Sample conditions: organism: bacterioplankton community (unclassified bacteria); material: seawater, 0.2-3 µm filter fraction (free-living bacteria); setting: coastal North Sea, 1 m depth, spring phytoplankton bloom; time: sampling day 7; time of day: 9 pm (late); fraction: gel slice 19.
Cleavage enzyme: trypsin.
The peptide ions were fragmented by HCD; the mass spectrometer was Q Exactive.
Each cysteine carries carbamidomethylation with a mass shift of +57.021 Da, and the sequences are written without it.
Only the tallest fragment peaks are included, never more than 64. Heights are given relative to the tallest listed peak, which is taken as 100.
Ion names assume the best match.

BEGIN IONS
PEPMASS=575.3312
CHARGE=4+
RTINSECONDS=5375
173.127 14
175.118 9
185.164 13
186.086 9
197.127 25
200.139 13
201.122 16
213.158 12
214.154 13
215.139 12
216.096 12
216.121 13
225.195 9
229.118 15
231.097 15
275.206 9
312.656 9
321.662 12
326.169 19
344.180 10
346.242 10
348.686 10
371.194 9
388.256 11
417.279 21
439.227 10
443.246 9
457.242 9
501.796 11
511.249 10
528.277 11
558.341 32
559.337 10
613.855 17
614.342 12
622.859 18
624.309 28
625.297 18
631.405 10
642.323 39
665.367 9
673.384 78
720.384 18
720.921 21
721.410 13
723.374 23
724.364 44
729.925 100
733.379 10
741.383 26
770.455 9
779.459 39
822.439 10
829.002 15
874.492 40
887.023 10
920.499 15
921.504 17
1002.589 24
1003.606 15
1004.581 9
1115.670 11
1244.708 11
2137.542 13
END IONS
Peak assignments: 173.13 int(LS-CO); 185.16 int(VI-CO); 186.09 int(AN); 197.13 int(IT-H2O); 200.14 int(AK); 201.12 int(LS); 213.16 int(VI); 214.15 a2; 215.14 int(IT); 216.10 int(SQ); 231.10 int(TE); 275.21 y2; 326.17 int(ITE-H2O); 344.18 int(ITE); 346.24 y3; 417.28 y4; 439.23 b4-H2O; 443.25 int(VITE); 457.24 b4; 501.80 y9^2+; 511.25 b5-NH3; 528.28 b5; 558.34 y10^2+; 613.86 y11-H2O^2+; 614.34 y11-NH3^2+; 622.86 y11^2+; 624.31 b6-H2O; 625.30 b6-NH3; 642.32 b6; 673.38 y12^2+; 720.92 y13-H2O^2+; 721.41 y13-NH3^2+; 723.37 b7-H2O; 724.36 b7-NH3; 729.93 y13^2+; 741.38 b7; 770.46 y14-H2O^2+; 779.46 y14^2+; 822.44 b8-H2O; 829.00 y15^2+; 874.49 y8; 1002.59 y9; 1115.67 y10; 1244.71 y11
Possible identities:
- QLSQANVVITEIKNE(me)TVAAKK: 50%
- anything else: 50%